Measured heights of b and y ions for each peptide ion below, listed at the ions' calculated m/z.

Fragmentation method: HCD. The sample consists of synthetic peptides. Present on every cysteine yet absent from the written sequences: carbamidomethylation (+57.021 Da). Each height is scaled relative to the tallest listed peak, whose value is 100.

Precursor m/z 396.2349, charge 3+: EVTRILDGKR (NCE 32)
152.11 2 y2²⁺
175.12 50 y1
180.62 64 y3²⁺
229.12 4 b2
238.13 6 y4²⁺
243.64 1 b4²⁺
294.68 2 y5²⁺
303.21 7 y2
351.22 1 y6²⁺
360.24 96 y3
429.27 17 y7²⁺
475.26 85 y4
479.79 100 y8²⁺
486.27 5 b4
506.79 1 b9²⁺
529.33 19 y9²⁺
588.35 18 y5
599.35 14 b5
701.43 5 y6
712.44 1 b6
827.46 2 b7

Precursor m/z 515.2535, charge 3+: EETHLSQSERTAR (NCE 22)
175.12 3 y1
259.09 19 b2
360.14 4 b3
424.22 5 y7²⁺
467.74 83 y8²⁺
497.20 16 b4
524.28 80 y9²⁺
592.81 72 y10²⁺
610.28 14 b5
643.33 100 y11²⁺

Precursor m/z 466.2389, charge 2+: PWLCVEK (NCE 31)
147.11 46 y1
276.16 12 y2
284.14 58 b2
375.22 15 y3
417.71 3 y6²⁺
535.25 36 y4
557.25 14 b4
648.34 100 y5
656.32 7 b5
785.37 4 b6
834.42 91 y6

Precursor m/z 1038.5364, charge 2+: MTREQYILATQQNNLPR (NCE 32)
175.12 70 y1
233.10 13 b2
272.17 100 y2
385.26 26 y3
389.20 41 b3
499.30 19 y4
518.24 54 b4
613.34 22 y5
741.40 24 y6
809.36 28 b6
869.46 34 y7
922.45 41 b7
970.51 43 y8
1035.53 46 b8
1041.54 73 y9
1106.57 21 b9
1154.63 64 y10
1267.71 34 y11
1335.67 17 b11
1430.78 32 y12
1687.88 12 y14

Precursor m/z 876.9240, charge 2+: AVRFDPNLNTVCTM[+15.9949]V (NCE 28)
171.11 4 b2
265.12 75 y2
327.21 8 b3
366.17 44 y3
457.25 9 b8²⁺
474.28 5 b4
514.27 8 b9²⁺
526.20 58 y4
564.79 35 b10²⁺
589.31 100 b5
614.33 8 b11²⁺
625.27 6 y5
686.36 6 b6
800.40 21 b7
913.49 45 b8
1027.53 40 b9
1128.58 34 b10
1164.54 7 y10
1227.65 90 b11
1387.68 28 b12
1488.73 11 b13

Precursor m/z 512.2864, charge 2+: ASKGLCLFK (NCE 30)
147.11 21 y1
159.08 8 b2
287.17 3 b3
294.18 18 y2
309.16 3 b6²⁺
344.19 3 b4
365.70 1 b7²⁺
407.27 5 y3
433.25 54 y7²⁺
457.28 4 b5
476.77 43 y8²⁺
567.30 12 y4
617.31 7 b6
680.38 9 y5
730.39 10 b7
737.40 100 y6
865.50 19 y7
877.46 5 b8
952.53 5 y8

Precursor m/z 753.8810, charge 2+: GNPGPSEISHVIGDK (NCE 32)
147.11 4 y1
172.07 5 b2
262.14 2 y2
269.12 2 b3
319.16 13 y3
326.15 3 b4
423.20 1 b5
432.25 11 y4
499.27 1 y9²⁺
531.31 4 y5
542.79 1 y10²⁺
591.31 28 y11²⁺
619.82 18 y12²⁺
623.31 1 b13²⁺
639.27 1 b7
668.35 100 y13²⁺
725.37 1 y14²⁺
752.36 1 b8
755.40 12 y7
868.49 9 y8
976.45 1 b10
997.53 5 y9
1075.52 1 b11
1084.56 6 y10
1181.62 15 y11
1188.60 1 b12
1238.64 11 y12
1245.62 1 b13
1335.69 3 y13
1360.65 1 b14

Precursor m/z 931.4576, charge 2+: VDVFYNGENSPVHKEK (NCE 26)
276.16 12 y2
314.17 58 b3
404.25 34 y3
461.24 14 b4
541.31 47 y4
701.34 35 y12²⁺
737.43 41 y6
774.88 65 y13²⁺
824.41 100 y14²⁺
858.40 26 b15²⁺
924.41 11 b8
938.51 38 y8
1124.57 54 y10
1238.61 73 y11
1401.68 28 y12

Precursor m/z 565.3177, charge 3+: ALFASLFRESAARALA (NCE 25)
185.13 16 b2
332.20 4 b3
403.23 1 b4
472.77 1 y9²⁺
501.31 1 y5
546.30 4 y10²⁺
572.35 1 y6
602.84 4 y11²⁺
603.35 2 b6
646.36 25 y12²⁺
659.38 1 y7
681.88 35 y13²⁺
710.89 1 b13²⁺
746.41 2 b14²⁺
755.41 100 y14²⁺
802.95 2 b15²⁺
811.95 2 y15²⁺

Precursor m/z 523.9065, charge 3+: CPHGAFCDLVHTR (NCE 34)
175.12 100 y1
207.12 23 y3²⁺
256.65 8 y4²⁺
276.17 17 y2
313.19 7 y5²⁺
335.64 3 b6²⁺
370.71 2 y6²⁺
395.15 5 b3
413.23 65 y3
450.72 6 y7²⁺
473.17 11 b8²⁺
512.29 46 y4
523.21 3 b5
588.28 7 y10²⁺
625.38 14 y5
656.81 10 y11²⁺
670.28 9 b6
740.40 16 y6
900.44 11 y7
945.33 9 b8
1047.50 3 y8
1058.42 4 b9
1118.54 2 y9
1175.56 3 y10

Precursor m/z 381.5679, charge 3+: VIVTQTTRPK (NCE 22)
147.11 3 y1
213.16 20 b2
244.17 3 y2
301.68 1 y5²⁺
312.23 1 b3
365.71 10 y6²⁺
400.27 1 y3
416.24 31 y7²⁺
450.27 22 b8²⁺
465.77 100 y8²⁺
501.31 5 y4
522.31 26 y9²⁺
541.33 2 b5
602.36 15 y5
730.42 12 y6
831.47 7 y7
930.54 1 y8

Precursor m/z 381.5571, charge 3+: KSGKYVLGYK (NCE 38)
137.08 14 b3²⁺
147.11 100 y1
216.13 4 b2
273.16 26 b3
282.66 1 b5²⁺
290.18 5 y5²⁺
310.18 60 y2
367.20 99 y3
401.25 16 b4
417.25 1 b8²⁺
435.76 1 y7²⁺
480.28 62 y4
507.78 1 y9²⁺
564.31 5 b5
579.35 17 y5
663.38 1 b6
742.41 13 y6
870.51 1 y7
927.53 1 y8